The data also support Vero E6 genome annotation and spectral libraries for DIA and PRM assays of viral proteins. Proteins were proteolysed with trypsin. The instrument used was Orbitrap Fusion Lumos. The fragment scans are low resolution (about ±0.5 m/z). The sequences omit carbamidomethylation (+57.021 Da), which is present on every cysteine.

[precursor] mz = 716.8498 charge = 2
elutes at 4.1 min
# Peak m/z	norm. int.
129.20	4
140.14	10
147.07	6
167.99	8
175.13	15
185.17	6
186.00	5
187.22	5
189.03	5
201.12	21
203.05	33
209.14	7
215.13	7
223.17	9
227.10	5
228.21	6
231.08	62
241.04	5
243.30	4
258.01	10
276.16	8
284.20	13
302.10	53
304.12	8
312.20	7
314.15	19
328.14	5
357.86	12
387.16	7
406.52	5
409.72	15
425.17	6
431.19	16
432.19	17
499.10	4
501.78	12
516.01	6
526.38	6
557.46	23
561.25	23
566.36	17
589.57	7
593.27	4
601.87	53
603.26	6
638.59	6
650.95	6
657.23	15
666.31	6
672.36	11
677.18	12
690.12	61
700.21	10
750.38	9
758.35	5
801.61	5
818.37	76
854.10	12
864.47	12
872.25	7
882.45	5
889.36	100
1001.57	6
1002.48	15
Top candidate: TEAELAKEEQER (prob. 99%)
Calculated monoisotopic mass: 1431.6842 Da; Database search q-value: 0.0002; Order not shown by the fragments: none
Peak annotations:
y7: 889.36
y6: 818.37
b2: 231.08
y5: 690.12
y10(2+): 601.87
b3: 302.10
a2: 203.05
y9-H2O(2+): 557.46
y4: 561.25
y3: 432.19
y9(2+): 566.36
b4: 431.19
y6(2+): 409.72
y8: 1002.48
y1: 175.13
b3-H2O: 284.20
y8(2+): 501.78
y5-H2O: 672.36
y2: 304.12
y11(2+): 666.31
b9: 1001.57